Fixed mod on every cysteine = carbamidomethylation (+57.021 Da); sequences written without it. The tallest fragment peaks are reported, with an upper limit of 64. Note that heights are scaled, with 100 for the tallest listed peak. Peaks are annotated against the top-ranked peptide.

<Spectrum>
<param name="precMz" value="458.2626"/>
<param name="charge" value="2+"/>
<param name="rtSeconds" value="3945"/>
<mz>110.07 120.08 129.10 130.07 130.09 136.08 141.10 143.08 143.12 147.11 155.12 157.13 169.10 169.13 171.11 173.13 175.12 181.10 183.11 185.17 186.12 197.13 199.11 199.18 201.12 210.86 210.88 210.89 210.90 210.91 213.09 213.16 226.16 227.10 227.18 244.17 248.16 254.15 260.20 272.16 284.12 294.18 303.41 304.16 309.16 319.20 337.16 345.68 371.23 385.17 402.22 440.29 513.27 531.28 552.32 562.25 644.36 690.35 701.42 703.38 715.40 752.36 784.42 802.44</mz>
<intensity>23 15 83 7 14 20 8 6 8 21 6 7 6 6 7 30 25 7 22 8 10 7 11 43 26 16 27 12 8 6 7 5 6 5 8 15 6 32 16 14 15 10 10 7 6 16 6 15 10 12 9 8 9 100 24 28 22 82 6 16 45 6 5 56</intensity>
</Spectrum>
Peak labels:
147.11 → y1 +K
248.16 → y2 +T
319.20 → y3 +A
531.28 → y5 +PD
644.36 → y6 +L
715.40 → y7 +A
802.44 → y8 +S
201.12 → b2 +LS
272.16 → b3 +A
129.10 → y1-H2O
130.09 → y1-NH3
513.27 → y5-H2O
784.42 → y8-H2O
183.11 → b2-H2O
254.15 → b3-H2O
173.13 → a2
244.17 → a3
284.12 → internal-PDA
385.17 → internal-PDAT
Putative peptide: LSALPDATK [very strong, 99%]
Calculated mass: 914.5073 Da; Precursor error: +3.7 ppm; Share of listed intensity explained: 48%; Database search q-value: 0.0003; Precursor neutral mass: 914.511 Da; Stretches of unproven order: P5-D6

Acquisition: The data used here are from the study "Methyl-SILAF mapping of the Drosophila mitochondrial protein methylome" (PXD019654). The sample was obtained from Drosophila melanogaster. Proteins were proteolysed with trypsin. Fragmentation mode: HCD.